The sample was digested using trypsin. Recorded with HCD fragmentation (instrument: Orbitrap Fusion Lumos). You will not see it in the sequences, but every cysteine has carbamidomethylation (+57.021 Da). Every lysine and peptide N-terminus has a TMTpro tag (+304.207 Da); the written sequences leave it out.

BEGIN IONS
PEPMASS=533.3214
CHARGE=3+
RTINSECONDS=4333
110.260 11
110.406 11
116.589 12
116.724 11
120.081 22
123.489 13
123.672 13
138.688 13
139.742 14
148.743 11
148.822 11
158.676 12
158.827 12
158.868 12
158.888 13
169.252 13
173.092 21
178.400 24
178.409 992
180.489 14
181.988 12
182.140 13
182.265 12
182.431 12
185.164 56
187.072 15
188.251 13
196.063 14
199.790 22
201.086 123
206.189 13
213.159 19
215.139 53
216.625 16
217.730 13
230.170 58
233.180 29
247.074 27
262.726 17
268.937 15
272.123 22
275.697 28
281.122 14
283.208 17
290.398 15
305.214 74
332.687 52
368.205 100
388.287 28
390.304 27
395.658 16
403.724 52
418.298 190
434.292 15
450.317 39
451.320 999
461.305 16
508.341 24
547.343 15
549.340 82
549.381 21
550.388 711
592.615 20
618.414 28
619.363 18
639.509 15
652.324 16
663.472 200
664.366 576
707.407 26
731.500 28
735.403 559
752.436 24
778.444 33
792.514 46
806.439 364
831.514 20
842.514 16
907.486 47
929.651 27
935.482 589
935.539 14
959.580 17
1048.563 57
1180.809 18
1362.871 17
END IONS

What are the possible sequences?
LMDAAELVK, probability 99%

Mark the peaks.
y1 = 451.320, y2 = 550.388, b6 = 935.482, b3 = 664.366, b4 = 735.403, b5 = 806.439, y3 = 663.472, b1 = 418.298, int(AE) = 201.086, b2 = 549.340, cleaved tag = 305.214, b7 = 1048.563, int(LV-CO) = 185.164, a6 = 907.486, y4 = 792.514, a5 = 778.444, y2++ = 275.697, a1 = 390.304, int(MD) = 247.074, a4 = 707.407, int(AAE) = 272.123, int(AE-CO) = 173.092, int(LV) = 213.159, int(DA) = 187.072, y1-NH3 = 434.292